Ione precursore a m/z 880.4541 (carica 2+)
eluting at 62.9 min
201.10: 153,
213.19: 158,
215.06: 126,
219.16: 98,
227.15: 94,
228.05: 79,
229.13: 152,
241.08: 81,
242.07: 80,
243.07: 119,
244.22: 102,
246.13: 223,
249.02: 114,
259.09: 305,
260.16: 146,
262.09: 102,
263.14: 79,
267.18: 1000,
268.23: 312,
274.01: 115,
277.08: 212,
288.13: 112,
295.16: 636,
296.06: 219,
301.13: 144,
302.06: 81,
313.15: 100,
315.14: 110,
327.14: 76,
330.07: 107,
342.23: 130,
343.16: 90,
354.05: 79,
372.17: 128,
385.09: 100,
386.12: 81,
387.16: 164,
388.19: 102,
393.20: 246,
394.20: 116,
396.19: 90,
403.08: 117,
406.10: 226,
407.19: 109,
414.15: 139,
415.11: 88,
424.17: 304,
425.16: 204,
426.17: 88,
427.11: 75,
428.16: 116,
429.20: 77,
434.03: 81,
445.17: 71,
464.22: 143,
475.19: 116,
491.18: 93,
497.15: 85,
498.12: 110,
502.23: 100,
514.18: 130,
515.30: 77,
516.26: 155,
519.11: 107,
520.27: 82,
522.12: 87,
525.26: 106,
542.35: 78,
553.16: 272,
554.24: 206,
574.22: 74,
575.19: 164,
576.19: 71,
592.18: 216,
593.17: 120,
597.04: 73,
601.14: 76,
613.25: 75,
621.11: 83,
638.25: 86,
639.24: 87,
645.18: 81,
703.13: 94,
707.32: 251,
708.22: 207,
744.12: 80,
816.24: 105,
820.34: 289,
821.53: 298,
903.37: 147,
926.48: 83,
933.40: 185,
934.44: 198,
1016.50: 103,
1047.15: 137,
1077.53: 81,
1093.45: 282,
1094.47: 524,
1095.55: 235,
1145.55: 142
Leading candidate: DITDAVELAEEVTNLK
Reliability: 0.90
Modifications: none | Chemical formula: C75H126N18O30 | Monoisotopic mass: 1758.8887 Da | Share of listed intensity explained: 9% | Source protein: Putative sigma L-dependent transcriptional regulator YqiR (yqiR, P54529) | Location: 217-232 | Protein's organism: Bacillus subtilis | Neutral mass: 1758.894 Da | Residues whose order the peaks leave open: D1-I2, A9-E11, T13-K16
Assigned peaks:
516.26	b5
201.10	a2
229.13	b2
903.37	y8
1145.55	y10
475.19	y4
498.12	b5-H2O
330.07	b3
1016.50	y9
574.22	y5
445.17	b4

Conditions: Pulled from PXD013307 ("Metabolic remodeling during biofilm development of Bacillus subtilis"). Sample organism: Bacillus subtilis subsp. subtilis NCIB 3610 = ATCC 6051 = DSM 10. Cell pellets lysed in 6 M guanidine HCl with heating, methanol precipitation, reduction/alkylation (TCEP/CAA) in urea, overnight trypsin digestion, Strata-X desalting; peptides analysed by nanoLC-MS/MS on Orbitrap instruments. Conditions of this sample: strain: NCIB 3610; material: pellicle biofilm cells; time: 28 h. enzyme=trypsin. MS2 fragmentation method: HCD. MS2 resolution: low (0.5 m/z tolerance).